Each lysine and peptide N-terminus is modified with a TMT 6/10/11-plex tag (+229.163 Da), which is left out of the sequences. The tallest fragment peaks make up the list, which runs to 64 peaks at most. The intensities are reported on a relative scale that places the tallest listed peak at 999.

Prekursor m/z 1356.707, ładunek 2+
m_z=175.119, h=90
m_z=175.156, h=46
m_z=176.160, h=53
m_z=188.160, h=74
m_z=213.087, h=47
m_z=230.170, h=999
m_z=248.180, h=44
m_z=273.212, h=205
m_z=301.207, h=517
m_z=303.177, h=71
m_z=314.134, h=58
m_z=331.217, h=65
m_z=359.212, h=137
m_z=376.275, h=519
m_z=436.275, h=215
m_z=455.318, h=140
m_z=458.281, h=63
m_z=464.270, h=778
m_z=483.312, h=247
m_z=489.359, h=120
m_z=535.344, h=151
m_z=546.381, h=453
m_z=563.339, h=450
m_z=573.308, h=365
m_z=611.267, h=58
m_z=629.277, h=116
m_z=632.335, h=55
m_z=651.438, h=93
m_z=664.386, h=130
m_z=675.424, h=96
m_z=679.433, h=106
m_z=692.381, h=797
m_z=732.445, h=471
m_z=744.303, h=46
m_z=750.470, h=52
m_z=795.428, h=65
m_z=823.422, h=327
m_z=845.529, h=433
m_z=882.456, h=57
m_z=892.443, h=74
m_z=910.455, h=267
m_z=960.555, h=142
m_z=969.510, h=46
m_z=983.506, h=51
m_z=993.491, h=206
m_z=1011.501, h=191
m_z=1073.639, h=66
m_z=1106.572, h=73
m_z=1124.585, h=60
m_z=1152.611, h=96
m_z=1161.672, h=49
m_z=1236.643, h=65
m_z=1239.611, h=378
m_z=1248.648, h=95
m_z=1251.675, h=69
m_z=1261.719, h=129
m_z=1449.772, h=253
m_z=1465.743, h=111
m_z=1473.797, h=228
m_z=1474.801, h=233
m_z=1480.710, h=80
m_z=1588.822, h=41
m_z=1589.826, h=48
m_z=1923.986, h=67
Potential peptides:
- AYVEMSTIDPDTSLDIGEGIK [0.99]
Mods: only the fixed ones; Chemical formula: C113[13C]8H196N24[15N]2O41S; Calculated mass: 2711.3981 Da; Explained intensity: 77%; Cleavages seen: 18 of 20; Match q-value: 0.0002; Protein match: Cytokine-like nuclear factor N-PAC (Ndf, Q8T079); Residues: 405-425; Species: Drosophila melanogaster; Neutral mass: 2711.399 Da; Order not shown by the fragments: P10-D11, T12-S13
Peaks accounted for:
m_z=175.119, h=90, ann=n/a
m_z=175.156, h=46, ann=n/a
m_z=176.160, h=53, ann=n/a
m_z=188.160, h=74, ann=n/a
m_z=213.087, h=47, ann=int(DP)
m_z=230.170, h=999, ann=whole tag
m_z=248.180, h=44, ann=n/a
m_z=273.212, h=205, ann=a1+
m_z=301.207, h=517, ann=b1+
m_z=303.177, h=71, ann=n/a
m_z=314.134, h=58, ann=int(PDT)
m_z=331.217, h=65, ann=n/a
m_z=359.212, h=137, ann=n/a
m_z=376.275, h=519, ann=y1+
m_z=436.275, h=215, ann=a2+
m_z=455.318, h=140, ann=n/a
m_z=458.281, h=63, ann=n/a
m_z=464.270, h=778, ann=b2+
m_z=483.312, h=247, ann=n/a
m_z=489.359, h=120, ann=y2+
m_z=535.344, h=151, ann=a3+
m_z=546.381, h=453, ann=y3+
m_z=563.339, h=450, ann=b3+
m_z=573.308, h=365, ann=n/a
m_z=611.267, h=58, ann=n/a
m_z=629.277, h=116, ann=int(PDTSLD)
m_z=632.335, h=55, ann=n/a
m_z=651.438, h=93, ann=n/a
m_z=664.386, h=130, ann=a4+
m_z=675.424, h=96, ann=y4+
m_z=679.433, h=106, ann=n/a
m_z=692.381, h=797, ann=b4+
m_z=732.445, h=471, ann=y5+
m_z=744.303, h=46, ann=n/a
m_z=750.470, h=52, ann=n/a
m_z=795.428, h=65, ann=a5+
m_z=823.422, h=327, ann=b5+
m_z=845.529, h=433, ann=y6+
m_z=882.456, h=57, ann=a6+
m_z=892.443, h=74, ann=b6-H2O+
m_z=910.455, h=267, ann=b6+
m_z=960.555, h=142, ann=y7+
m_z=969.510, h=46, ann=n/a
m_z=983.506, h=51, ann=a7+
m_z=993.491, h=206, ann=b7-H2O+
m_z=1011.501, h=191, ann=b7+
m_z=1073.639, h=66, ann=y8+
m_z=1106.572, h=73, ann=b8-H2O+
m_z=1124.585, h=60, ann=b8+
m_z=1152.611, h=96, ann=n/a
m_z=1161.672, h=49, ann=n/a
m_z=1236.643, h=65, ann=n/a
m_z=1239.611, h=378, ann=b9+
m_z=1248.648, h=95, ann=n/a
m_z=1251.675, h=69, ann=n/a
m_z=1261.719, h=129, ann=y10+
m_z=1449.772, h=253, ann=n/a
m_z=1465.743, h=111, ann=n/a
m_z=1473.797, h=228, ann=y12+
m_z=1474.801, h=233, ann=y12+ iso1
m_z=1480.710, h=80, ann=n/a
m_z=1588.822, h=41, ann=y13+
m_z=1589.826, h=48, ann=y13+ iso1
m_z=1923.986, h=67, ann=n/a

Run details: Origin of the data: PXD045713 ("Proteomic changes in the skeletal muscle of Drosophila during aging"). Sample origin: Drosophila melanogaster. Sample conditions: run type: fraction series; strain: w1118; material: thorax (skeletal muscle), male; mixed conditions: age 1 week and 8 weeks; fraction: 11. Protease: trypsin. Spectra were recorded on Orbitrap Fusion using HCD fragmentation.